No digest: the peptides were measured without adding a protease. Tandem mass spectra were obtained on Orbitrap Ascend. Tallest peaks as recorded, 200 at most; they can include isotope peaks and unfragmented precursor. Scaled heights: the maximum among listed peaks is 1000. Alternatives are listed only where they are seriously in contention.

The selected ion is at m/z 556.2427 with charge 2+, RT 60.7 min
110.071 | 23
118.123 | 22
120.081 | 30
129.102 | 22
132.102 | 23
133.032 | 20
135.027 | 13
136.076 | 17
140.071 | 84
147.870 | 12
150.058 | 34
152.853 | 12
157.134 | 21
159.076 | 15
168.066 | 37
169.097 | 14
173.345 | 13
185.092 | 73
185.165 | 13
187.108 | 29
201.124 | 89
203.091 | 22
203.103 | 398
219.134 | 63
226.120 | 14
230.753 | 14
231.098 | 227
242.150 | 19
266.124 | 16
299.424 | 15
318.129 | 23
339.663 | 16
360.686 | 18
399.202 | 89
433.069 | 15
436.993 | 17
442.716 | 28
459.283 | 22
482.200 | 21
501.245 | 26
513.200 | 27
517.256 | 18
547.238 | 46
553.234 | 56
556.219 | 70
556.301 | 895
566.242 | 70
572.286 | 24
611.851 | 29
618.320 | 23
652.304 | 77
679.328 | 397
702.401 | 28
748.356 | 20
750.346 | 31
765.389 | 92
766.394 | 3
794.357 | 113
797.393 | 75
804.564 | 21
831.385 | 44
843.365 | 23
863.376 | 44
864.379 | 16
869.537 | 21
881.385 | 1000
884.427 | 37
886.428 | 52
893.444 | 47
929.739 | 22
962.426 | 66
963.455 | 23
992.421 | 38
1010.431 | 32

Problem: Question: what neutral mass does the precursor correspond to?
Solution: In daltons, 1110.471, from (m/z − 1.00728) × 2.

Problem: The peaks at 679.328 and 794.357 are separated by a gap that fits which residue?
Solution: The residue mass of aspartate (D) is 115.027, which matches the gap of 115.029.

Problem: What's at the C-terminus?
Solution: Methionine [M].

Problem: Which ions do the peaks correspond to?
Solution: y(1) = 150.058; y(4) = 566.242; y(5) = 679.328; y(6) = 794.357; y(7) = 881.385; y(8) = 1010.431; b(2) = 231.098; b(3) = 318.129; b(7) = 831.385; b(8) = 962.426; y(7)-H2O = 863.376; y(8)-H2O = 992.421; a(2) = 203.103; precursor-H2O++ = 547.238; y(7)-H2O iso1 = 864.379

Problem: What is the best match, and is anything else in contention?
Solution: {"TESDIREMM": "high"}

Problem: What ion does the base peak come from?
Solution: At m/z 881.385: y(7), corresponding to the last 7 residues (SDIREMM), charge 1+.

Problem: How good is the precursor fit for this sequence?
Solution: With a calculated m/z of 556.2415, the error comes to +2.1 ppm.

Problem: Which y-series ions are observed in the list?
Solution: y1, y4, y5, y6, y7 and y8.